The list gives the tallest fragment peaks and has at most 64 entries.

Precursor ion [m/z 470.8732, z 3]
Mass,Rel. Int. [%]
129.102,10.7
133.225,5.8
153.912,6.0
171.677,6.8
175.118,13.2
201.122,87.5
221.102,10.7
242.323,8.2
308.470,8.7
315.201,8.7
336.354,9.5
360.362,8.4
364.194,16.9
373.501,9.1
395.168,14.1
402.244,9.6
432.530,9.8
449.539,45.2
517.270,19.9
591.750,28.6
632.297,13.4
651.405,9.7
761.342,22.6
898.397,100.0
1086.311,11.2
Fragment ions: [(898.397, "y7"), (201.122, "a2"), (449.539, "p-64^3"), (591.750, "y9^2"), (761.342, "y6"), (517.270, "y4"), (632.297, "y5"), (175.118, "y1"), (432.530, "y10^3"), (402.244, "y3")]
Ranking:
1. DLM(ox)HHEDDQVR, 99%
PTMs: oxidation on M3
Monoisotopic mass: 1409.5994 Da
Error: -1.1 ppm
Share of listed intensity explained: 71%
Precursor neutral mass: 1409.598 Da
Order taken from the database: M3-H4, Q9-V10

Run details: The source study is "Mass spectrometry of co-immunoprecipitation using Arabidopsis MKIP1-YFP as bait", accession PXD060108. The biological source of the sample is Arabidopsis thaliana. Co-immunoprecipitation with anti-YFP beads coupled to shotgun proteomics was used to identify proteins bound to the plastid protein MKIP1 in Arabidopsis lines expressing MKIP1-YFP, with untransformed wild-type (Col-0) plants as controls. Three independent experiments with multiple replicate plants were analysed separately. Experimental condition: strain: Col-0; extract: anti-YFP co-immunoprecipitate. The digest was prepared with trypsin. Instrument for these spectra: Q Exactive. Where isotope peaks gave a fragment's charge, it was converted to its singly charged m/z.